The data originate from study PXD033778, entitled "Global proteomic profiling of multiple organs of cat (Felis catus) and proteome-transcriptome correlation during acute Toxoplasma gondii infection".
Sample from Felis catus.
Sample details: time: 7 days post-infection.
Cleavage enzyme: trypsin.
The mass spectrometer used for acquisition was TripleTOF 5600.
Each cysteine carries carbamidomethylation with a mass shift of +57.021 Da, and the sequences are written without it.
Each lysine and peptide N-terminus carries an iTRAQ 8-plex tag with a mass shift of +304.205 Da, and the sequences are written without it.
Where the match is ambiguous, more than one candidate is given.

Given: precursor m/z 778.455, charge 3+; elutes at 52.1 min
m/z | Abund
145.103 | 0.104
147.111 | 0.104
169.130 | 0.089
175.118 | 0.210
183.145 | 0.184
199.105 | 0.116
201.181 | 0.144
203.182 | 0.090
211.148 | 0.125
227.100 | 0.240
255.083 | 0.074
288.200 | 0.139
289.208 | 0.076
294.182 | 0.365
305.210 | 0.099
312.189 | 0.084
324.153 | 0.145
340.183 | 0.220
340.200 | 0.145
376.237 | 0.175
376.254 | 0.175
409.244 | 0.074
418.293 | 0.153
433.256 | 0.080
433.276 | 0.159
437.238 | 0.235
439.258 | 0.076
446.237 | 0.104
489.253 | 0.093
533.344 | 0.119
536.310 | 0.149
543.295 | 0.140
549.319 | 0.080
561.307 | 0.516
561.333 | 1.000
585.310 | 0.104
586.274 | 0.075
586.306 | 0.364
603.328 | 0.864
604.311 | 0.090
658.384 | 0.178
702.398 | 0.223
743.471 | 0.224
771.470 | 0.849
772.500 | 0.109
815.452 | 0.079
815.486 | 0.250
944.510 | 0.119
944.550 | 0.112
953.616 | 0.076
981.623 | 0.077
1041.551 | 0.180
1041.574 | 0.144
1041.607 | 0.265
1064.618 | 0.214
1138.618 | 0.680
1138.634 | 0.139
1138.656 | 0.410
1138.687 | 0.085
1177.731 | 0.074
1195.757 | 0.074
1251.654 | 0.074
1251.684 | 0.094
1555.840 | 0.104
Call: AGQPLPLTLPPELVPPSFR
Conf.: 0.99
Other contenders: none
Modified residues: only the fixed ones
Formula: C103[13C]7H177N26[15N]O28
Calculated monoisotopic mass: 2332.3462 Da
Share of listed intensity explained: 60%
Bonds covered: 13 of 18
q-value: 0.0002
Source protein: Intersectin 2 (ITSN2, A0ABI7WXV8)
Precursor neutral mass: 2332.343 Da
Annotation:
- b(3), 561.333
- y(5), 603.328
- b(5), 771.470
- y(10), 1138.618
- y(10)-NH3(2+), 561.307
- internal VPP, 294.182
- y(5)-NH3, 586.306
- y(7), 815.486
- internal LPPE, 437.238
- a(5), 743.471
- y(6), 702.398
- y(1), 175.118
- b(4), 658.384
- b(1), 376.254
- b(2), 433.276
- internal PPELV, 536.310
- y(9), 1041.574
- a(3), 533.344
- y(8), 944.510
- y(5)-H2O, 585.310
- y(4)-NH3, 489.253
- b(7), 981.623
- a(7), 953.616
- internal PELV, 439.258
- b(9), 1195.757
- internal TLPP, 409.244
- b(9)-H2O, 1177.731